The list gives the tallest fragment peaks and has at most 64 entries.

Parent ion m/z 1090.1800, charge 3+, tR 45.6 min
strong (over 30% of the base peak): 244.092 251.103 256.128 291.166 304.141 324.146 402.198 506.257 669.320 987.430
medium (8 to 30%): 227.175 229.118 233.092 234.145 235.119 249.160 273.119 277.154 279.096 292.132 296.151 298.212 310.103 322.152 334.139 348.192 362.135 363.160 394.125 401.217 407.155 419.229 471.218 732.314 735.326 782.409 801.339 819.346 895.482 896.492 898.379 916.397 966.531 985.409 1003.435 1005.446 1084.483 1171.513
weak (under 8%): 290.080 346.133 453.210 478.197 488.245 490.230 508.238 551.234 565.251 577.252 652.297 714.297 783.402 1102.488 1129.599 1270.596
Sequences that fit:
* SPHWGSTYSVSVVETDYDQYALLYSQGSK with an M+1 precursor (prob. 90%)
Monoisotopic mass: 3266.5044 Da; Explained intensity: 81%; Backbone bonds with an ion: 15 of 28; Taxon: Homo sapiens; Order taken from the database: S1-H3, S6-Y8, S11-Q19, S28-K29
Peak annotations:
227.175 → internal LL
229.118 → internal VE
233.092 → internal YS-H2O
234.145 → y2
235.119 → internal PH
244.092 → internal DQ
249.160 → internal LY-CO
251.103 → internal YS
273.119 → internal SQG
277.154 → internal LY
279.096 → internal DY
291.166 → y3
292.132 → internal QY
296.151 → internal HW-CO
298.212 → internal ALL
304.141 → b3-H2O
322.152 → b3
324.146 → internal HW
348.192 → internal YAL
394.125 → internal DYD
401.217 → y4-H2O
402.198 → y4-NH3
407.155 → internal YDQ
419.229 → y4
478.197 → internal DQYA
488.245 → y5-H2O
506.257 → y5
508.238 → b4
565.251 → b5
652.297 → y6-NH3
669.320 → y6
735.326 → b7-H2O
782.409 → y7
895.482 → y8
896.492 → y8 M+1
898.379 → b8-H2O
916.397 → b8
966.531 → y9
985.409 → b9-H2O
1003.435 → b9
1084.483 → b10-H2O
1102.488 → b10
1129.599 → y10
1171.513 → b11-H2O
1270.596 → b12-H2O

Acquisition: The sample was obtained from Homo sapiens. Sample details: material: urinary exosomes. Digestion: trypsin. These are HCD spectra.